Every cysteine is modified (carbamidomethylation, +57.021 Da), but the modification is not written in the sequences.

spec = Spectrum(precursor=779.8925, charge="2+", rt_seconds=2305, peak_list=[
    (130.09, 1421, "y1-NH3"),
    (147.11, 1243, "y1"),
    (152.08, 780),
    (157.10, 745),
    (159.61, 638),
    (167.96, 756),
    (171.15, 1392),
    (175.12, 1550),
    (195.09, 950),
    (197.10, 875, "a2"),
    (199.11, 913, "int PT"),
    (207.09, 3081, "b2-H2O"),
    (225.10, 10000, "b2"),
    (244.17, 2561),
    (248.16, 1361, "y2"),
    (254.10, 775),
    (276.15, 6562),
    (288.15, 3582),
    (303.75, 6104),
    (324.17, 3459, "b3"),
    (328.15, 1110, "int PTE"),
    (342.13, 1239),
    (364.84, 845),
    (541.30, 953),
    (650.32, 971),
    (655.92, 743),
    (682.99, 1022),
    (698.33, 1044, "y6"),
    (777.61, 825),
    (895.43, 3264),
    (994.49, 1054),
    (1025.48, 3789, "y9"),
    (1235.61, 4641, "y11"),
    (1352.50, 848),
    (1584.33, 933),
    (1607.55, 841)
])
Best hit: HSVPLPTEFSSETK [0.90]
PTMs: none; Molecular formula: C69H107N17O24; Calculated mass: 1557.7675 Da; Error: +1.9 ppm; Order taken from the database: H1-S2, P4-L5, P6-E8, F9-E12

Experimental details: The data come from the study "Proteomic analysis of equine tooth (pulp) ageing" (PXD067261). This one is from Equus caballus. Conditions of this sample: material: dental pulp of cheek tooth; extract: guanidine hydrochloride extract. Digestion was done with trypsin. Note that the instrument was Q Exactive HF.